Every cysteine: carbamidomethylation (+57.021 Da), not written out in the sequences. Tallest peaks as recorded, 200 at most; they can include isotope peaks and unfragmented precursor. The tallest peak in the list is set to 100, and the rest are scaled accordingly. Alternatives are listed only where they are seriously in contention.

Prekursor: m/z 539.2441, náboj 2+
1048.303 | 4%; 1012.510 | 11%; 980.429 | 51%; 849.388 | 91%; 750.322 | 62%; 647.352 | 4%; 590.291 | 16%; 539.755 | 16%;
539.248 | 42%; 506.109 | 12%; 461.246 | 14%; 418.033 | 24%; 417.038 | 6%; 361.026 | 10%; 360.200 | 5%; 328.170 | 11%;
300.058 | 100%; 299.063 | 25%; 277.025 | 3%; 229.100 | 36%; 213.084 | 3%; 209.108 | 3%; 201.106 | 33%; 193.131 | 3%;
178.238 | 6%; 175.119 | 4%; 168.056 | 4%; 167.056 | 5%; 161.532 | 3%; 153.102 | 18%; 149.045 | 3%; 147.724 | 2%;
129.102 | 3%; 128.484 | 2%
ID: PMVCETGQR
Reliability: 99%
Modifications: only the fixed ones
Monoisotopic mass: 1076.4743 Da
Share of listed intensity explained: 58%
Bond coverage: 7 of 8
Protein match: Elongation factor Tu (LOC113491704, A0A7E5V8K9)
Residues: 413-421
Species: Trichoplusia ni
Precursor neutral mass: 1076.474 Da
Order taken from the database: G7-Q8
Matched peaks:
175.119  y1
201.106  a2
229.100  b2
328.170  b3
360.200  y3
461.246  y4
539.248  precursor++
590.291  y5
750.322  y6
849.388  y7
980.429  y8

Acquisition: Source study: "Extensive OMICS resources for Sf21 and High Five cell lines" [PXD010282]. Organisms in this study: Spodoptera frugiperda and Trichoplusia ni. Conditions of this sample: strain: High Five; material: cells; extract: tryptic peptides, high pH reversed-phase prefractionated; method: MaxQuant Andromeda peak list, HCD FTMS. Protease used: trypsin. Peaks come from MaxQuant's processed lists, in which most multiply charged fragments are given as 1+.